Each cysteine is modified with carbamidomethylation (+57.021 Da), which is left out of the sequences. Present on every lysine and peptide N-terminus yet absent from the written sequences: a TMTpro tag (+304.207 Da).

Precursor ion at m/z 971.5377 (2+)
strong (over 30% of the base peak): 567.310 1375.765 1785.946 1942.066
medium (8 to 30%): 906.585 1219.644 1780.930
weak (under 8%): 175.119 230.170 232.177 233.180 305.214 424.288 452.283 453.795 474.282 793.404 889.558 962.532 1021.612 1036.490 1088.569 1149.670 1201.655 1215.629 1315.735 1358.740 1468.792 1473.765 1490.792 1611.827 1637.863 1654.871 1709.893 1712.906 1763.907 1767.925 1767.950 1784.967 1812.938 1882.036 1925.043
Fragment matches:
1942.066  p
1375.765  y8
567.310  b2
906.585  y4
175.119  y1
452.283  b1
1036.490  b6
1149.670  y6
1490.792  y9
1358.740  y8-NH3
305.214  cleaved tag
424.288  a1
1654.871  b8
474.282  y3
1021.612  y5
889.558  y4-NH3
793.404  b4
1473.765  y9-NH3
962.532  p-H2O++
1088.569  int PEQDKW
1767.950  b9
1468.792  b7
Leading candidate: FDPEQDKWIR (confident, 99%)
Bond coverage: 8 of 9 | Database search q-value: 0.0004 | From protein: Titin (TTN, A0A9F5I8Y1) | Species: Python bivittatus | Neutral mass: 1941.061 Da

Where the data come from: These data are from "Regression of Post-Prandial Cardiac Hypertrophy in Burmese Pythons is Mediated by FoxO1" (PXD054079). Sampled organism(s): Python bivittatus. Recorded for this sample: material: heart ventricle tissue; mixed: pooled feeding timepoints (TMT multiplex). Digest: trypsin. Acquisition was done on Q Exactive HF-X. These are deconvoluted peaks, so an ion of higher charge, the precursor included, can appear at its 1+ m/z.